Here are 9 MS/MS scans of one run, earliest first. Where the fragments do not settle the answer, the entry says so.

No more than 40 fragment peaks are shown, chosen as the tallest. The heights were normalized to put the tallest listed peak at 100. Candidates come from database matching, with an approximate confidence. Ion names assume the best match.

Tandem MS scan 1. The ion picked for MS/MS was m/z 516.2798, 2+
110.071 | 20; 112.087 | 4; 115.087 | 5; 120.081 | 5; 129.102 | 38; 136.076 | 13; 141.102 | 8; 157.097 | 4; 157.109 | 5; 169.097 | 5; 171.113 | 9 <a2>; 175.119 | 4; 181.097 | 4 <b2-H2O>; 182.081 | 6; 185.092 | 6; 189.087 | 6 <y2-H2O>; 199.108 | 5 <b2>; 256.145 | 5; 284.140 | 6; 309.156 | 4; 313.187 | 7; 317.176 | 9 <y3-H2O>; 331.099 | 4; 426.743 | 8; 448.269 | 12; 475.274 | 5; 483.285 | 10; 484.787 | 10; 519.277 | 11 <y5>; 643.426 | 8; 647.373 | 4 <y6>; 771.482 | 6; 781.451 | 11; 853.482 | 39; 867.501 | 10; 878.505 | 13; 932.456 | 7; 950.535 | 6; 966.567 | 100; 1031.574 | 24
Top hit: TPWKPSKST
Certainty: medium

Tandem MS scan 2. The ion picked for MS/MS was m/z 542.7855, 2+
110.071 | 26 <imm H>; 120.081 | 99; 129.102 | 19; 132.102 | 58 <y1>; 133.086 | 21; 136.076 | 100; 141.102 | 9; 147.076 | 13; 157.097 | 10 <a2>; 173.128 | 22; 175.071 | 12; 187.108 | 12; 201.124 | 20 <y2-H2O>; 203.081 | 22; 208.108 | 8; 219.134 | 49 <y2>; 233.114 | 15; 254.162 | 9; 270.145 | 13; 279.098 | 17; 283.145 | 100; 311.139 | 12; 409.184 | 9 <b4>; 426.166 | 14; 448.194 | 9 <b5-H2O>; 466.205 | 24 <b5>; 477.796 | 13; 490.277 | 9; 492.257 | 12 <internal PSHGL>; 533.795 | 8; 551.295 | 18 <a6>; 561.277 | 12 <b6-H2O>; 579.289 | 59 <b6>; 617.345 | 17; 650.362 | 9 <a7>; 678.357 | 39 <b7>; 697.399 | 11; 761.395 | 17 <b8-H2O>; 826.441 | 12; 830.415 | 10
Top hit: SPSHGLVTSSL
Certainty: high
Formula: C46H77N13O17
From protein: Death domain-associated protein 6 (DAXX, Q9UER7)

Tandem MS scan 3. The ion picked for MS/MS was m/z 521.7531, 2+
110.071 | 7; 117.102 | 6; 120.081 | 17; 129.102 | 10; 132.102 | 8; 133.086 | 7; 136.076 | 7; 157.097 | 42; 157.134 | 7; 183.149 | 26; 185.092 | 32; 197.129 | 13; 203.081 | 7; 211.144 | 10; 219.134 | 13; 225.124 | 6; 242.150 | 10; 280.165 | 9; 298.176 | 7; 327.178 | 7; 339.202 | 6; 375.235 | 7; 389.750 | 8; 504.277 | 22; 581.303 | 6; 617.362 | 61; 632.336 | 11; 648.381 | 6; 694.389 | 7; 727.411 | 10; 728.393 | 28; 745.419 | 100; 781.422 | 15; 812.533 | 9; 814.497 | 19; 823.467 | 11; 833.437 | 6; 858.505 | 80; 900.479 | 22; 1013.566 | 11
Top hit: unknown
A peptide near this m/z would explain some peaks: SPLQIERSL, charge 2, m/z 521.80; its peaks: y1 132.102, b2 185.092, y2 219.134, b3 298.176, y3 375.235, y4 504.277, y5 617.362, y6 745.419, y7 858.505

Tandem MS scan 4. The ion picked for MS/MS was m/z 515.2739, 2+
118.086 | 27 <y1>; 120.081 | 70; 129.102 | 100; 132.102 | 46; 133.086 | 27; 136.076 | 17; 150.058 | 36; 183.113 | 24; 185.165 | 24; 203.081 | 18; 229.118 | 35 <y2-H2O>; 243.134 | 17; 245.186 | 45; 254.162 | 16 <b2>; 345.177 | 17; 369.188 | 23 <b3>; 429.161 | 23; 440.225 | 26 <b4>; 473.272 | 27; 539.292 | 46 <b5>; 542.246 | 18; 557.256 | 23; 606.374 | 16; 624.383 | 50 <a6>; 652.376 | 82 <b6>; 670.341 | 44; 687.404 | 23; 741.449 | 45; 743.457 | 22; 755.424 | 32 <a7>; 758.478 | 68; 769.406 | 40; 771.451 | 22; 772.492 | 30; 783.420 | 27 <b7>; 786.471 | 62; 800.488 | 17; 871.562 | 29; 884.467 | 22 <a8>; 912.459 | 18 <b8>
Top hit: RPDAVLMEV
Certainty: high
Formula: C44H76N12O14S
From protein: E3 ubiquitin-protein ligase MYLIP (MYLIP, Q8WY64)
Probable second peptide in the scan: KTDKTLVLL, charge 2, m/z 515.83; its peaks: y1 132.102, y2 245.186, b3 345.177, b4 473.272, b6 687.404, b7 786.471

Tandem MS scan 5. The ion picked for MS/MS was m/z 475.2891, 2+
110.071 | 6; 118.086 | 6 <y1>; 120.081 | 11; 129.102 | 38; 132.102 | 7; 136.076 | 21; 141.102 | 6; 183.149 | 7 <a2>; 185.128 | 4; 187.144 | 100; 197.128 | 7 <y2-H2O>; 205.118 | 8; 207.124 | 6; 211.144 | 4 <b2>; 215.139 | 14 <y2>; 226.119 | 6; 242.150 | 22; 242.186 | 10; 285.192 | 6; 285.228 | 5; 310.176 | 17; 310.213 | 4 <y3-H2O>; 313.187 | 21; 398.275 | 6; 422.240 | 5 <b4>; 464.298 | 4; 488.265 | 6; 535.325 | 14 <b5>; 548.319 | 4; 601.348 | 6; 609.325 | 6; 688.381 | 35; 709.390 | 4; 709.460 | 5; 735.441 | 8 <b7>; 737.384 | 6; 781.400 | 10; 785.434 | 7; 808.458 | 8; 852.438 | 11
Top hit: IPPNLSLPV
Certainty: fairly high
Formula: C45H76N10O12

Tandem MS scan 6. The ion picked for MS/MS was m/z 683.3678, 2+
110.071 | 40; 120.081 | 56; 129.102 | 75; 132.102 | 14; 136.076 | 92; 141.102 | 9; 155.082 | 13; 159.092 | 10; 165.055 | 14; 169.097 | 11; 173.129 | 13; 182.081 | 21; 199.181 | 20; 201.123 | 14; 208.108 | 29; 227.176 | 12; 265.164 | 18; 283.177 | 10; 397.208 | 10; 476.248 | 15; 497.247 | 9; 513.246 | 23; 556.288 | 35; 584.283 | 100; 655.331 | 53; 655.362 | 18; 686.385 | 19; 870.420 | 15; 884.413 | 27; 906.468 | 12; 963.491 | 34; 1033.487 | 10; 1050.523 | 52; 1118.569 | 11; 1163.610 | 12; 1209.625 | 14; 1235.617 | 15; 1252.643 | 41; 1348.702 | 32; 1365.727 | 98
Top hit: unassigned

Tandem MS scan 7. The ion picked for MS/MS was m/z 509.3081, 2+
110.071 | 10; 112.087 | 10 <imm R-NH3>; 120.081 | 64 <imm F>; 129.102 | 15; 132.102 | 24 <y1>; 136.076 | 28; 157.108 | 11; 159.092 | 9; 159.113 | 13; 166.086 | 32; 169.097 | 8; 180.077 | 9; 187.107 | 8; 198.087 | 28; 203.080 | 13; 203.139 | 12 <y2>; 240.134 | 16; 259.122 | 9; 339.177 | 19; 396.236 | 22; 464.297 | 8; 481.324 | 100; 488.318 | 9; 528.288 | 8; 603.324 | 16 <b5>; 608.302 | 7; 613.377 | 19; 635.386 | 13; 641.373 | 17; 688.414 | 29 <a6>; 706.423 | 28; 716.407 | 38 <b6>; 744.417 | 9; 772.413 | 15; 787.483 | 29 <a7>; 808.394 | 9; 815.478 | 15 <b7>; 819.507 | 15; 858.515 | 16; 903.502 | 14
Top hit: RPFTTIVAL
Certainty: fairly high
Formula: C48H80N12O12
From protein: Transmembrane protein 184C (TMEM184C, Q9NVA4)

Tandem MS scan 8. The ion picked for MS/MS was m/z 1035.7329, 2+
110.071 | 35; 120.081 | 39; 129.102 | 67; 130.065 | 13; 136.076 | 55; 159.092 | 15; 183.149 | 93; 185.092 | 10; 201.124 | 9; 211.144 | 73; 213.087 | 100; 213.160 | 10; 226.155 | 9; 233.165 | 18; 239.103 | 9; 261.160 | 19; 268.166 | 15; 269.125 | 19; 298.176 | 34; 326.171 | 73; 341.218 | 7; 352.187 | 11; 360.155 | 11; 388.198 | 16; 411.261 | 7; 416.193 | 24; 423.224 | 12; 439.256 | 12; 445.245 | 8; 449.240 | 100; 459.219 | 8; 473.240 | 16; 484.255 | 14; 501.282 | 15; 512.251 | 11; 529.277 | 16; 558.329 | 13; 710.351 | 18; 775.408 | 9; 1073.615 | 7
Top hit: no confident match

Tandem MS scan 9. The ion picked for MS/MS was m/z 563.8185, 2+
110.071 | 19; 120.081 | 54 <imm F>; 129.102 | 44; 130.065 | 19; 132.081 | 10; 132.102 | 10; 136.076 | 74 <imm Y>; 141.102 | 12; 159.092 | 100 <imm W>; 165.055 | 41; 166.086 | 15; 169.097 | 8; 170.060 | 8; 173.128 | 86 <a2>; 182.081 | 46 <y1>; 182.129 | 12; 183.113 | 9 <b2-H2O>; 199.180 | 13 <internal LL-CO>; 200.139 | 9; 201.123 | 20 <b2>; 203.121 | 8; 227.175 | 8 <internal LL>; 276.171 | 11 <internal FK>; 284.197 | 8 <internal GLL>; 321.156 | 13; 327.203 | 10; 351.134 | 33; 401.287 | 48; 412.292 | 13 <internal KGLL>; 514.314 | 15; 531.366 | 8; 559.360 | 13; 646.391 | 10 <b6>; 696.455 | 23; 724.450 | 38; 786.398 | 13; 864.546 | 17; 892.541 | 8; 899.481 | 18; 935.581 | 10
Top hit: TVFKGLLWY
Certainty: medium

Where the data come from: Origin (species): Homo sapiens. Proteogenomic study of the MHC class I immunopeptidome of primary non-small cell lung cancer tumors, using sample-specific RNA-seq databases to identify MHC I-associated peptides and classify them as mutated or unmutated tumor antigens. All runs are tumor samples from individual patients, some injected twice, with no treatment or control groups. The sample: material: lung tumor tissue; clinical group: non-small cell lung carcinoma; extract: MHC class I immunoprecipitation (W6/32), eluted peptides. The peptides went into the measurement without being digested by a protease. The instrument used was orbitrap.